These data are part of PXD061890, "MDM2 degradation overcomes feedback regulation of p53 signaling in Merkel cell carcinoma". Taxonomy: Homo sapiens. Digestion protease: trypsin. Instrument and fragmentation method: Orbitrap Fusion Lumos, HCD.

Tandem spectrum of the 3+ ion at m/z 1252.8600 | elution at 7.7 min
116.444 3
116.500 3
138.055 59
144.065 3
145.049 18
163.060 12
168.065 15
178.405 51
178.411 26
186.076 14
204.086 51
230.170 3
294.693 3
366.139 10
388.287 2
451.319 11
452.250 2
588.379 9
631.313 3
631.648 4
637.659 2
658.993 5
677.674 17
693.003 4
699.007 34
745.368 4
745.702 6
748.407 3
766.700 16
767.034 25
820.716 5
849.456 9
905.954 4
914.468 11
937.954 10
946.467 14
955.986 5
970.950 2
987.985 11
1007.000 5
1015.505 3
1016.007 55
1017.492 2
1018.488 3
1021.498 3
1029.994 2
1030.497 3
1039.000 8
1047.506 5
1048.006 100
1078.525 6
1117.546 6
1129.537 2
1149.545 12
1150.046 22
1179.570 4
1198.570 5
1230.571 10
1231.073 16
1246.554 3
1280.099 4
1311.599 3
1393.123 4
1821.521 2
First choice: [TMTpro]-M[Oxidation]N[Glycan:HexNAc2Hex9]FTGGDTC[Carbamidomethyl]HK[TMTpro] (0.90)
Modified residues: a TMTpro tag on the N-terminus, oxidation on M1, an N-glycan of composition HexNAc2Hex9 on N2, carbamidomethylation on C9 and a TMTpro tag on K11 | Share of listed intensity explained: 60% | Bonds covered: 8 of 10 | Protein's organism: Homo sapiens | Order taken from the database: N2-F3, G6-D7
Labelled peaks: 138.055 is oxonium HexNAc fragment, 144.065 is oxonium HexNAc fragment, 168.065 is oxonium HexNAc-2H2O, 186.076 is oxonium HexNAc-H2O, 204.086 is oxonium HexNAc, 294.693 is y(2)++, 366.139 is oxonium HexHexNAc, 451.319 is y(1), 452.250 is b(1), 588.379 is y(2), 631.313 is Y0+++, 631.648 is Y0+++ isotope, 699.007 is Y1+++, 748.407 is y(3), 766.700 is Y2+++, 767.034 is Y2+++ isotope, 820.716 is Y3+++, 849.456 is y(4), 946.467 is y(5)-H2O, 1021.498 is y(6), 1048.006 is Y1++, 1078.525 is y(7), 1149.545 is Y2++, 1150.046 is Y2++ isotope, 1179.570 is y(8), 1230.571 is Y3++, 1231.073 is Y3++ isotope, 1311.599 is Y4++